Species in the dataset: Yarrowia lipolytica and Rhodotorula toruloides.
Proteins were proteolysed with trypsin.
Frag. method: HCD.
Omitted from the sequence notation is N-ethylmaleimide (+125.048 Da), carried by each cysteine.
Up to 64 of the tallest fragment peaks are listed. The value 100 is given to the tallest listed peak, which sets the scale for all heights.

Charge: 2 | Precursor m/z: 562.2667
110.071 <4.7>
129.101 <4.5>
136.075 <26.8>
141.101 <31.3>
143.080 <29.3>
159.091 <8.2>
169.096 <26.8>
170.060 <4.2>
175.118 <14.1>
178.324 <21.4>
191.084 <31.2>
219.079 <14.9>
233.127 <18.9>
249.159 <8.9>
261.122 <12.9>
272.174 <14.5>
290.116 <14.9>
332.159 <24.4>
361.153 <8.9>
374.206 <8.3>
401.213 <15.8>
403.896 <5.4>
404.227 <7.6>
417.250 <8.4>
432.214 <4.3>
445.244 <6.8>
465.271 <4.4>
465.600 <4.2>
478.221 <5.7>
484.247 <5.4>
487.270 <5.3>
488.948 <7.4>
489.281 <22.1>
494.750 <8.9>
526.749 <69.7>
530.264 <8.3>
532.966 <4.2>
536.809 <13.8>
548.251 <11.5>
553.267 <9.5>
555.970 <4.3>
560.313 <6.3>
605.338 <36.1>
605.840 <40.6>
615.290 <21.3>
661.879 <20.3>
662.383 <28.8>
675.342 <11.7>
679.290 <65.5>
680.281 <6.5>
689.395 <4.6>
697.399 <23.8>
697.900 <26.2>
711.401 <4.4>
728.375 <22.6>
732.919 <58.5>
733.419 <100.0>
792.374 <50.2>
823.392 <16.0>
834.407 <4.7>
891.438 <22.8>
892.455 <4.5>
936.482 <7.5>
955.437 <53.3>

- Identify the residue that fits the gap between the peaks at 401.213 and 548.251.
  The separation is 147.038, consistent with methionine (M) with oxidation at residue mass 147.035.

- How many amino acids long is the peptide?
  9 residues.

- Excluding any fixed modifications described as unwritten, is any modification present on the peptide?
  Yes, this peptide has oxidation on M6.

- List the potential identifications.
  APYIMM[+15.9949]PER
Reliability: 0.98

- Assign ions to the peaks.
  526.749  y8^2
679.290  y5
955.437  y7
792.374  y6
141.101  a2
136.075  Imm-Y
169.096  b2
332.159  b3
891.438  y7-CH4SO
728.375  y6-CH4SO
615.290  y5-CH4SO
401.213  y3
175.118  y1
548.251  y4
553.267  parent-H2O^2
494.750  y8-CH4SO^2
417.250  a4
530.264  parent-CH4SO^2
374.206  internal-PYI
445.244  b4
478.221  y7^2
484.247  y4-CH4SO

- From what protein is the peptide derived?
  Homoserine dehydrogenase (FGENESH: predicted gene_2.156, A0A0K3CD65, Rhodotorula toruloides), residues 48 to 56; the same sequence is also encoded elsewhere (other genes: 3).

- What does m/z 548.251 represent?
  m/z 548.251, ion y4, the last 4 residues (MPER), charge 1+.

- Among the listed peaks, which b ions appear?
  b2, b3 and b4.

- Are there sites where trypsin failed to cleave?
  Missed sites: 0.